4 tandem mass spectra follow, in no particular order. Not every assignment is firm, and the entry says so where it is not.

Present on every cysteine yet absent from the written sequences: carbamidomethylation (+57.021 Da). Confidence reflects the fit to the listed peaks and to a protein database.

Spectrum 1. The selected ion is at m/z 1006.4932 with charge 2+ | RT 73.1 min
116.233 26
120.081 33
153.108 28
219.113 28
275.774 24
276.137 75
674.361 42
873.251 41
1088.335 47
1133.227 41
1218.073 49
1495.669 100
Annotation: 674.36 [y6+]; 219.11 [b2+]; 276.14 [b3+]; 120.08 [imm(F)]
Top candidate: AFGLQGIGSFDNMPGMITR
Confidence in the match: 60%
Observed mass: 2010.972 Da

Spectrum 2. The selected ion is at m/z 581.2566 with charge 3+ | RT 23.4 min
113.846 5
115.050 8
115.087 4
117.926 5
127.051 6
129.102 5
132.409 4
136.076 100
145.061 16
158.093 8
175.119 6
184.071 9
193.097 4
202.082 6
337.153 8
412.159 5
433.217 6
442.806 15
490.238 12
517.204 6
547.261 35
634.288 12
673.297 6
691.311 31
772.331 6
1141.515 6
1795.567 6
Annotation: 175.12 [y1+]; 433.22 [y5+]; 490.24 [y6+]; 547.26 [y7+]; 634.29 [y8+]; 691.31 [y9+]; 115.05 [b2+]; 202.08 [b3+]; 517.20 [b8+]; 158.09 [y1-NH3+]; 673.30 [y9-H2O+]; 337.15 [y9-H2O++]; 184.07 [b3-H2O+]; 412.16 [b7-H2O+]; 127.05 [int GS-H2O]; 145.06 [int GS]; 136.08 [imm(Y)]
Top candidate: GGSGGGGSISGGGYGSGGGSGGR
Confidence in the match: 90%
Mods: none
Source protein: Keratin, type II cytoskeletal 2 epidermal (KRT2, P35908)
Location: 550-572
Observed mass: 1740.748 Da
Order not shown by the fragments: G4-S8, I9-Y14, G19-G22

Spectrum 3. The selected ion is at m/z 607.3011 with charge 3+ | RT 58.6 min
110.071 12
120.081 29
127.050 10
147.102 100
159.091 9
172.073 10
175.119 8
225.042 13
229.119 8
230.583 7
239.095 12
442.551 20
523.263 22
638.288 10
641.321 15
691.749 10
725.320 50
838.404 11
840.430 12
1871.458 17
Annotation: 175.12 [y1+]; 523.26 [y5+]; 638.29 [y6+]; 725.32 [y7+]; 838.40 [y8+]; 172.07 [b2+]; 120.08 [imm(F)]
Top candidate: GNPTVEVDVALSDGSFGR
Confidence in the match: 90%
Mods: none
Source protein: Enolase (eno, A0AA87NK67)
Location: 17-34
Observed mass: 1818.881 Da
Order not shown by the fragments: G1-N2, P3-A10, G14-G17

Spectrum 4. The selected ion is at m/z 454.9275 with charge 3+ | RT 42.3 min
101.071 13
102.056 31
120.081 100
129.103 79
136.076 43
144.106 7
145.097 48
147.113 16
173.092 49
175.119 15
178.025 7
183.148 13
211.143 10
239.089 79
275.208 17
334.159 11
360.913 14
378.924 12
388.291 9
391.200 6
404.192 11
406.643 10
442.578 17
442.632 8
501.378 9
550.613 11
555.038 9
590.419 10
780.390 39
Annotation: 147.11 [y1+]; 275.21 [y2+]; 388.29 [y3+]; 501.38 [y4+]; 173.09 [b2+]; 129.10 [y1-H2O+]; 145.10 [a2+]; 102.06 [imm(E)]; 120.08 [imm(F)]
Top candidate: TAAENEFVLLKK
Confidence in the match: 90%
Mods: none
Observed mass: 1361.761 Da
Order not shown by the fragments: T1-A2, A3-V8

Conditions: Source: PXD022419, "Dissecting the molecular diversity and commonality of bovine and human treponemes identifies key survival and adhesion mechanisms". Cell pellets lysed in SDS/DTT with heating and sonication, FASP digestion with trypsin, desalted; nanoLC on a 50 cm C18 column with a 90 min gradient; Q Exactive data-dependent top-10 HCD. Proteolytic enzyme: trypsin. Spectra were acquired on Q Exactive.